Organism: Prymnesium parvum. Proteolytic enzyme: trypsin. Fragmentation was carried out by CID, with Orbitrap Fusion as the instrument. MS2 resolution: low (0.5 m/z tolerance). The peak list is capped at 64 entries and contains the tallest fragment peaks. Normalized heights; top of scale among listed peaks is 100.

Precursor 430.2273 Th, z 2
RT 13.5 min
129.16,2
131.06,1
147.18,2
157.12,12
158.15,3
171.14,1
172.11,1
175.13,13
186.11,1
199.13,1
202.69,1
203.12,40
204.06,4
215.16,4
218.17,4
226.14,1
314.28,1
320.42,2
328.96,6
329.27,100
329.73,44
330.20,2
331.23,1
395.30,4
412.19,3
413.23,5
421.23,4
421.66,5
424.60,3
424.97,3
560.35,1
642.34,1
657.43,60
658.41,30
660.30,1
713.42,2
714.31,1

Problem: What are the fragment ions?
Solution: y1 +K 147.18; y2 +A 218.17; y6 657.43; y6++ 329.27; b2 +SD 203.12; b6 642.34; b7 +A 713.42; y3-H2O++ 157.12; a2 175.13; p-H2O++ 421.23; y6 iso1 658.41; b7 iso1 714.31

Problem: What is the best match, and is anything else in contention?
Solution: SDPQTIAK
Reliability: 95%

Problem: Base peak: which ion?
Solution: The m/z 329.27 peak is y6++, meaning the last 6 residues (PQTIAK), charge 2+.

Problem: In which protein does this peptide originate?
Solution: Fructose-bisphosphate aldolase (AB1Y20_009812, A0AB34K5M0), residues 277 to 284.

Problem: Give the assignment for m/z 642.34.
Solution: The peak at m/z 642.34 comes from b6, that is, the first 6 residues (SDPQTI), charge 1+.

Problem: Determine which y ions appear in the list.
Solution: y1, y2 and y6.